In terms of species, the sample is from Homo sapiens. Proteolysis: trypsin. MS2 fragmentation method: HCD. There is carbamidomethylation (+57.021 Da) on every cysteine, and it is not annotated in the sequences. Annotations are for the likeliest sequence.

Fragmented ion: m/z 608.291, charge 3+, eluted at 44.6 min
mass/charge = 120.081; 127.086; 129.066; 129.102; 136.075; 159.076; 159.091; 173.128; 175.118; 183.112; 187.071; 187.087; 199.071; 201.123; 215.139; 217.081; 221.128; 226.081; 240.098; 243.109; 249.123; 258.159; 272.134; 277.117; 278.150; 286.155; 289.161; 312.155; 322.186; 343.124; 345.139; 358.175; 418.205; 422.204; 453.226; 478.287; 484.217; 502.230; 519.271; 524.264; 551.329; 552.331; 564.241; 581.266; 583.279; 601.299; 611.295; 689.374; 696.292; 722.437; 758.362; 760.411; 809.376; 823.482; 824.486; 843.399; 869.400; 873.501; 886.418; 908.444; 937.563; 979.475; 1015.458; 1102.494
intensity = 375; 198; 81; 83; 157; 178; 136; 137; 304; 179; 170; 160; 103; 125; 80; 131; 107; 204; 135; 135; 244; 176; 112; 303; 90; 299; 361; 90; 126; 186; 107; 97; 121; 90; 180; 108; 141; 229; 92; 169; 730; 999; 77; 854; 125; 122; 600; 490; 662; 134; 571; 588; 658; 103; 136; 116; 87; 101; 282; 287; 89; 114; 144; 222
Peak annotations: 136.08 is imm. Y; 159.09 is imm. W; 175.12 is y1; 258.16 is a2; 272.13 is y2-17; 286.16 is b2; 289.16 is y2; 418.21 is y3; 484.22 is b4-18; 502.23 is b4; 564.24 is y4-17; 581.27 is y4; 601.30 is b5; 611.30 is y10^2; 696.29 is y5; 809.38 is y6; 843.40 is b7; 908.44 is y7; 979.48 is y8
Rank 1: VWSEVNQAVLDYENR at M+1
Confidence in the match: leaning, 80%
Neutral mass: 1821.851 Da (M+1 peak)